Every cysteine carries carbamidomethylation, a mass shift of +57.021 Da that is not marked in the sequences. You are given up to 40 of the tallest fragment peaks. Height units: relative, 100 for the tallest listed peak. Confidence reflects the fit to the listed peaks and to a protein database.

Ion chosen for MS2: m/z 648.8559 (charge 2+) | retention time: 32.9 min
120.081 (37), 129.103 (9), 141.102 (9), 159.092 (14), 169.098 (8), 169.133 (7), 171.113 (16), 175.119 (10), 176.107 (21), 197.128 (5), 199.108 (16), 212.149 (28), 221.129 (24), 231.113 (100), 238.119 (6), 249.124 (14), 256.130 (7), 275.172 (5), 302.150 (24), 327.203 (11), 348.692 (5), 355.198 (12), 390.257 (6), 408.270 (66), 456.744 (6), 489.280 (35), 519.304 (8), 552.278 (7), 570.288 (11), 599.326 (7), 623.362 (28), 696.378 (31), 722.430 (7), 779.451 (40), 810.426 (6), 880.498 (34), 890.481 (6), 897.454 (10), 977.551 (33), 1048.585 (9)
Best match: FTAPTGVSQPVGK(+8.01) (near certain)
Monoisotopic mass: 1295.6965 Da | Mass error: +0.6 ppm | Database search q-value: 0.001 | Protein: Transmembrane protein 237 (Tmem237, Q3V0J1) | Protein's organism: Mus musculus | Residues the ladder does not order: F1-T2, S8-Q9, P10-V11, G12-K13
Annotated peaks: 231.113 (b2-18); 408.270 (y4); 779.451 (y8); 120.081 (immonium F); 489.280 (y10^2+); 880.498 (y9); 977.551 (y10); 623.362 (y6); 212.149 (y2); 302.150 (b3-18); 221.129 (a2); 171.113 (internal PT-28); 199.108 (internal PT); 249.124 (b2); 355.198 (internal PTGV); 570.288 (internal PTGVSQ); 141.102 (internal AP-28); 1048.585 (y11); 169.098 (internal AP); 519.304 (y5-17); 169.133 (internal PV-28); 722.430 (y7); 256.130 (internal PTG); 390.257 (y4-18); 238.119 (internal PTG-18); 197.128 (internal PV)

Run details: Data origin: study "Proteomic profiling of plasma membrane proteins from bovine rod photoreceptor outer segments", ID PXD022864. The study's record names Bos taurus and Mus musculus. Sample conditions: material: retina serial section; section number: 5. Protein digestion was performed with trypsin. The instrument was Q Exactive HF, and the fragmentation method was HCD.